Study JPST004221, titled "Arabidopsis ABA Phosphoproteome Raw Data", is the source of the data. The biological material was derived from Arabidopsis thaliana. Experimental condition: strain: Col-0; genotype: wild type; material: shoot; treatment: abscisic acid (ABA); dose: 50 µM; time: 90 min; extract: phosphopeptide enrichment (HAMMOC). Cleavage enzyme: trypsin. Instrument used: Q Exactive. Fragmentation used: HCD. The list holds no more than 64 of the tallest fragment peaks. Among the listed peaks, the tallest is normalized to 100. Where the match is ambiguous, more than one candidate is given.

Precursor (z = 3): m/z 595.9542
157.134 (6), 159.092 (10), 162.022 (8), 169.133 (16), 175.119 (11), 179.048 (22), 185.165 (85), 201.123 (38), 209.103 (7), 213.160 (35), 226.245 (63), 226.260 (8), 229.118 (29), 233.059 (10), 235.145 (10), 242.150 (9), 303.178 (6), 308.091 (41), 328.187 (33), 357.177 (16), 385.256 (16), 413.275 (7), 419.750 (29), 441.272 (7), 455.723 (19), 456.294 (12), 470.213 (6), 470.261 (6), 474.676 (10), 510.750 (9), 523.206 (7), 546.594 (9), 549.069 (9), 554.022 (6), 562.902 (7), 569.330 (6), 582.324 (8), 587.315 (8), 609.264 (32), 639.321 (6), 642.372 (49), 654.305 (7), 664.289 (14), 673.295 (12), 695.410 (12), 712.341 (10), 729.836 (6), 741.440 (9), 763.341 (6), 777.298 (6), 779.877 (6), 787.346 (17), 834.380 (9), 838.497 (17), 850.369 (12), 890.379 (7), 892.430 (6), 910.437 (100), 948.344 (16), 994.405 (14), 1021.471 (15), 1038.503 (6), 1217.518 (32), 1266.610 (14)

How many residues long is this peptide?
Residue count: 15.

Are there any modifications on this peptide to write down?
Yes, it is modified: phosphorylation on S4.

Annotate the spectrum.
[(175.119, "y1+"), (385.256, "y3+"), (456.294, "y4+"), (642.372, "y5+"), (741.440, "y6+"), (838.497, "y7+"), (419.750, "y7++"), (209.103, "b2+"), (948.344, "b8+"), (474.676, "b8++"), (523.206, "b9++"), (850.369, "b8-H3PO4+"), (159.092, "immonium W")]

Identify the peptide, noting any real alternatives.
AHKS(+79.97)EDEAPVWAPLR - 90%

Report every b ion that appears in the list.
b2, b8 and b9.

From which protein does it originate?
Rrp15p protein (MIF21.13, F4K087), residues 306 to 320 (shared; other genes: 3).

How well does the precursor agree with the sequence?
The calculated m/z is 595.9488, so the error is +9.0 ppm.